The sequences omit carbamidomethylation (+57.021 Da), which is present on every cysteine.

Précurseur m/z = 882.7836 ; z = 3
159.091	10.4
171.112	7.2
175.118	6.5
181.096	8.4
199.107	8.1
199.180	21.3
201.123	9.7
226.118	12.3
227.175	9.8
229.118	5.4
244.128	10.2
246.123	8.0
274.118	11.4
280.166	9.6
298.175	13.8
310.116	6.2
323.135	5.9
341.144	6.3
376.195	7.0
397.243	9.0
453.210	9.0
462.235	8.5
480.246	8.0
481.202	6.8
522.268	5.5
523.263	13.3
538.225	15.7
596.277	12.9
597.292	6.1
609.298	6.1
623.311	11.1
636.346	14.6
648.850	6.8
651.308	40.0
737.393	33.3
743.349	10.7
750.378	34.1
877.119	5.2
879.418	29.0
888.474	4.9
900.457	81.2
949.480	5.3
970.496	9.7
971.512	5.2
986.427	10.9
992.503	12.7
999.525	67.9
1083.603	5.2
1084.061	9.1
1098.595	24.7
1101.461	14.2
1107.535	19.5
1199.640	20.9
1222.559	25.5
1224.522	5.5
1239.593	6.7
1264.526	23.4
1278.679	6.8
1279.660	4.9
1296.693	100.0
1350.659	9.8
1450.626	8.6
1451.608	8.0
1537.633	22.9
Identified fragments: 175.118 [y1], 523.263 [y4], 636.346 [y5], 737.393 [y6], 900.457 [y7], 999.525 [y8], 1098.595 [y9], 1199.640 [y10], 1296.693 [y11], 648.850 [y11++], 229.118 [b2], 481.202 [b4], 538.225 [b5], 651.308 [b6], 750.378 [b7], 879.418 [b8], 992.503 [b9], 1107.535 [b10], 1222.559 [b11], 1350.659 [b12], 1278.679 [y11-H2O], 1279.660 [y11-NH3], 201.123 [a2], 453.210 [a4], 623.311 [a6], 171.112 [internal GL], 181.096 [internal PT-H2O], 199.107 [internal PT], 244.128 [internal DK], 280.166 [internal PTV-H2O], 298.175 [internal PTV], 310.116 [internal N(deam)HG], 397.243 [internal PTVV], 462.235 [internal ISNF]
Shortlist:
1) VEN(deam)HGLVELDDKPTVVYTISNFR	0.95
Modifications: deamidation on N3 | Chemical formula: C118H184N30O39 | Precursor mass error: -1.8 ppm | Intensity explained: 71% | Cleavages seen: 18 of 22 | Protein: Interphotoreceptor matrix proteoglycan 2 (IMPG2, Q9BZV3) | Location: 333-355 | Neutral mass: 2645.329 Da

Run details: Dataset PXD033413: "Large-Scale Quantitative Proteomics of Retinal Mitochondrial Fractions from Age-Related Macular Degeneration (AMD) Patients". The sample was taken from Homo sapiens. Conditions of this sample: material: retinal pigment epithelium, organelle-enriched fraction; clinical group: early AMD (Minnesota Grading System stage 2). Proteins were subjected to digestion with trypsin. The experiment used Orbitrap Fusion Lumos as its mass spectrometer.